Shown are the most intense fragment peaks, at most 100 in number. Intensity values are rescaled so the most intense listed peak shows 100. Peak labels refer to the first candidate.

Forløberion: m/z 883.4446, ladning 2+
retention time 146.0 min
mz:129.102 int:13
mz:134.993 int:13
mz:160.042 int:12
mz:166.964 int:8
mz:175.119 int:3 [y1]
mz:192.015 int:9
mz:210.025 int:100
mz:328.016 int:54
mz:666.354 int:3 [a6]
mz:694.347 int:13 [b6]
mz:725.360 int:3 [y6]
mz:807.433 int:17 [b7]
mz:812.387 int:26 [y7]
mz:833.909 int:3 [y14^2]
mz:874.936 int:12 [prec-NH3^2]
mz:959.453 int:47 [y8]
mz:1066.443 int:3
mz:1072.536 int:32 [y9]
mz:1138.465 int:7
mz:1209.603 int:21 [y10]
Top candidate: VSLEQHLFSSTAQYR, 99%
Formula: C78H120N22O25
Calculated mass: 1764.8795 Da
Precursor mass error: -2.7 ppm
Share of listed intensity explained: 45%
Cleavages seen: 7 of 14
Protein match: DUF945 domain-containing protein (PP_1230, Q88NH9)
Position in protein: 61-75
Protein's organism: Pseudomonas putida
Observed mass: 1764.875 Da
Order not shown by the fragments: S2-Q5, S10-Y14

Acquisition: The sample was sourced from Pseudomonas putida KT2440. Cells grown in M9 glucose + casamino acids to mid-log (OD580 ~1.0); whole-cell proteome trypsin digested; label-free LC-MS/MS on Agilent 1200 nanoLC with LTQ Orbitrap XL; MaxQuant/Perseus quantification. Experimental condition: strain: PaW85 (KT2440 isogenic); material: whole cells; genotype: rluA deletion; medium: M9 glucose + casamino acids; time: mid-log phase. The proteins had been digested by trypsin. Spectra were acquired on LTQ Orbitrap XL.